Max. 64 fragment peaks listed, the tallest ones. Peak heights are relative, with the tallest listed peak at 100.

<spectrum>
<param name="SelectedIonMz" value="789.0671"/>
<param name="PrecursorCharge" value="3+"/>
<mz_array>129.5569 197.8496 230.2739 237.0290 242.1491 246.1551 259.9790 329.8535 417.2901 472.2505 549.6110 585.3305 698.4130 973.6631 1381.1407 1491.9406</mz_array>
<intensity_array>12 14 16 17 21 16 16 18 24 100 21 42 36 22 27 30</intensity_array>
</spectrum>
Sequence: IQVDEVEPDGSQELQILPEAR
Confidence: 90%
Modifications: none
Mass error: -0.6 ppm
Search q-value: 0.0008
Stretches of unproven order: I1-Q2, V3-Q15, P18-E19, A20-R21
Labelled peaks: {"y(2) +AR": 246.1551, "y(4) +PE": 472.2505, "y(5) +L": 585.3305, "y(6) +I": 698.4130, "b(2) +IQ": 242.1491}

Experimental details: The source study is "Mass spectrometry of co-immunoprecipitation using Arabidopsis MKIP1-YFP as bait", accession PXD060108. The sample under study is from Arabidopsis thaliana. Proteins were digested with trypsin. Source instrument: Q Exactive. Fragment m/z values are singly charged equivalents where a charge could be assigned, and as recorded otherwise.